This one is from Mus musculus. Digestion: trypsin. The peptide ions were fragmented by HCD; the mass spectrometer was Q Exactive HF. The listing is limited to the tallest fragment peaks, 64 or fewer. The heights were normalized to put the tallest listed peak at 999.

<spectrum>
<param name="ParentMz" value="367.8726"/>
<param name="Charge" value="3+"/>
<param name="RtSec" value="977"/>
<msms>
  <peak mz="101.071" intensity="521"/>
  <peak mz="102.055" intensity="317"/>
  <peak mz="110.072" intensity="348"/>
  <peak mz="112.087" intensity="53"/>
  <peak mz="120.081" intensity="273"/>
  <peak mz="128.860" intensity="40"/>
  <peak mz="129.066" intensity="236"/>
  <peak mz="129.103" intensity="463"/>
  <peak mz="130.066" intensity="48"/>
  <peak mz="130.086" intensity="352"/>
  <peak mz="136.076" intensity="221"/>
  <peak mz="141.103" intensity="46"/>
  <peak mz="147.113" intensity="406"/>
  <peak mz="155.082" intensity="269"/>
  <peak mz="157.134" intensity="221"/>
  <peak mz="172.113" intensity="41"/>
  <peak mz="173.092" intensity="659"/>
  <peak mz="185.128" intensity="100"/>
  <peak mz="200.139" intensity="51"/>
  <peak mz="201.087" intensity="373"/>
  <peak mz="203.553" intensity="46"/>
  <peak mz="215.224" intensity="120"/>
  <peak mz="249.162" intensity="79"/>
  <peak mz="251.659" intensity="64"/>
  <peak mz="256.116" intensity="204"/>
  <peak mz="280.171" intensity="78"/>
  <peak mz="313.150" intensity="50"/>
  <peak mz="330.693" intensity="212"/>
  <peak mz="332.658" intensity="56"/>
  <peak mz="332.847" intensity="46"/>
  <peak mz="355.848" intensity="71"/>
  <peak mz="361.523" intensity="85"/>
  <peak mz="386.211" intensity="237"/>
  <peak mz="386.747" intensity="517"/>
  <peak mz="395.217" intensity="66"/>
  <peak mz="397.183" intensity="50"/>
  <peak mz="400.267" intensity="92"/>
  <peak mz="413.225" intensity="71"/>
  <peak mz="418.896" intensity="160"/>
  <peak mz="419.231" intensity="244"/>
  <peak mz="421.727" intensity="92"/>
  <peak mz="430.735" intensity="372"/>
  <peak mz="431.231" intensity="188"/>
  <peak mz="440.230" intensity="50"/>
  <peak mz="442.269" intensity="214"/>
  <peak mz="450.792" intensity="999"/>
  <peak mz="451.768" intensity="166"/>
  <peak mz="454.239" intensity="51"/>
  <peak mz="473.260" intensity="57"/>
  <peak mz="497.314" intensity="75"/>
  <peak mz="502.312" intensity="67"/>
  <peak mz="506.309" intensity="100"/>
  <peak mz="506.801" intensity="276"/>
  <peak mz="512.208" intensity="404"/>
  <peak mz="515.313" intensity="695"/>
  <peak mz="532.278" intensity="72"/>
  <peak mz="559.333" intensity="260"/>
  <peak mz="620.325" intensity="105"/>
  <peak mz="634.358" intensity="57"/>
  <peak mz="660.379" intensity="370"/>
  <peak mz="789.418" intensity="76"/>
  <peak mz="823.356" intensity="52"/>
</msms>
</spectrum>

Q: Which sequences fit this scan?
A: GALAETGAGARK, firm, 99%

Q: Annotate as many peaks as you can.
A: [(101.071, "a2"), (102.055, "immonium E"), (112.087, "immonium R-NH3"), (129.066, "b2"), (129.103, "y1-H2O"), (130.086, "y1-NH3"), (147.113, "y1"), (251.659, "y5^2+"), (280.171, "y6^2+"), (330.693, "y7^2+"), (386.211, "y8-H2O^2+"), (395.217, "y8^2+"), (421.727, "y9-H2O^2+"), (430.735, "y9^2+"), (502.312, "y5"), (559.333, "y6"), (660.379, "y7"), (789.418, "y8")]

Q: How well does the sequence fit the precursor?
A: With a calculated m/z of 367.8719, the error comes to +1.9 ppm.

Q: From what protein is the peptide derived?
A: Small ribosomal subunit protein uS5m (Mrps5, Q99N87), residues 103 to 114.